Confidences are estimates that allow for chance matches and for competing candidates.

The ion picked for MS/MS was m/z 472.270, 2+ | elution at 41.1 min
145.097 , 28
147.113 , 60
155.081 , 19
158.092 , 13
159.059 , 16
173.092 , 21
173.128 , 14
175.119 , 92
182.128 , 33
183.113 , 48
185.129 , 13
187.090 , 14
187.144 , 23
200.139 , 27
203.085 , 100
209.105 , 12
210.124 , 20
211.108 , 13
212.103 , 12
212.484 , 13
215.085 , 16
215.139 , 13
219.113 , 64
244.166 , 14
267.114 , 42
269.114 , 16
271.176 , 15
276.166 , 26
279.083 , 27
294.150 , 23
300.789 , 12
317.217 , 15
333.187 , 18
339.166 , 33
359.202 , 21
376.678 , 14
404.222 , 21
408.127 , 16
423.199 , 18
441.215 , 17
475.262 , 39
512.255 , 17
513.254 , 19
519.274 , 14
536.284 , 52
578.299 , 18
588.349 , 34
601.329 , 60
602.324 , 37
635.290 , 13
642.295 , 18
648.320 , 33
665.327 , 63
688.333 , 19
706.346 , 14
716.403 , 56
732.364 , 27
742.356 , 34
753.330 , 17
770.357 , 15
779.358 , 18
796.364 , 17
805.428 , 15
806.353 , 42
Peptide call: QVQLAAGTR
Match probability: 99%
Lower-ranked matches: n/a
Chemical formula: C39H70N14O13
Calculated mass: 942.5247 Da
Intensity explained: 23%
Bond coverage: 7 of 8
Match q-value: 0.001
Order not shown by the fragments: Q1-V2
Fragment ions: 175.119 y1 | 716.403 y7 | 475.262 y5 | 588.349 y6 | 339.166 b3-NH3 | 200.139 a2 | 276.166 y2 | 404.222 y4 | 210.124 b2-H2O | 333.187 y3 | 211.108 b2-NH3 | 158.092 y1-NH3

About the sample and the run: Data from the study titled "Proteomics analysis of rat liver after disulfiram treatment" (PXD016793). Derived from Rattus norvegicus. Experimental condition: strain: Sprague-Dawley; material: liver; treatment: none (standard diet alone); dose: 0 mg/kg body weight; medium: standard diet; time: 12 weeks. Proteolytic enzyme: trypsin. Instrument: Q Exactive; fragmentation: HCD.